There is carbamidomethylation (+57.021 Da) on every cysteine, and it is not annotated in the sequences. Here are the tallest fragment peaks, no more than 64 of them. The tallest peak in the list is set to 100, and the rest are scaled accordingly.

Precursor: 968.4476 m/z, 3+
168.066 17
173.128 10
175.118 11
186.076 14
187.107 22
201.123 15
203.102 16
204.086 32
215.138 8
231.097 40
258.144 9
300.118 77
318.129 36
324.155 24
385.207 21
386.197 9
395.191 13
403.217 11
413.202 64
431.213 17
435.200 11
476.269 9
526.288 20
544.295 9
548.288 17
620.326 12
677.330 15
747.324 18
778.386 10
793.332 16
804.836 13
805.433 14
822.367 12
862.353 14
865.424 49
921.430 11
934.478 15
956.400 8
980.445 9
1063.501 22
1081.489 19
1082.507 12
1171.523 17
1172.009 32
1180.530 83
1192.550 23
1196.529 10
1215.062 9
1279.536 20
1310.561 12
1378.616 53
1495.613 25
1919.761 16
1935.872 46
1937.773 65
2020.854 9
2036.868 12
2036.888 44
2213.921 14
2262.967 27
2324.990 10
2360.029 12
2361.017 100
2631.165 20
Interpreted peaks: 476.269: y4 | 620.326: y6 | 778.386: y8 | 865.424: y9 | 980.445: y10 | 1081.489: y11 | 1196.529: y12 | 1310.561: y13 | 2036.888: y19 | 2262.967: y21 | 2360.029: y22 | 1180.530: y22 2+ | 231.097: b2 | 318.129: b3 | 431.213: b4 | 544.295: b5 | 258.144: y2-H2O | 1063.501: y11-H2O | 1171.523: y22-H2O 2+ | 1172.009: y22-NH3 2+ | 300.118: b3-H2O | 413.202: b4-H2O | 526.288: b5-H2O | 203.102: a2 | 403.217: a4 | 173.128: internal-SI-CO | 201.123: internal-SI | 324.155: internal-PPE
Suggested sequence: TESILPPEPENEKENDTDSGTGSTVEK 99%
PTMs: none
Calculated monoisotopic mass: 2902.3204 Da
Error: +0.2 ppm
Share of listed intensity explained: 49%
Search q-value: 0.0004
Order taken from the database: T1-E2, P7-E8, P9-E14, G20-T21, G22-S23, T24-K27

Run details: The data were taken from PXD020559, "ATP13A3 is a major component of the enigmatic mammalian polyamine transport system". Sample source (organism): Cricetulus griseus. Digested with trypsin. Data were collected on Q Exactive HF. These are deconvoluted peaks, so an ion of higher charge, the precursor included, can appear at its 1+ m/z.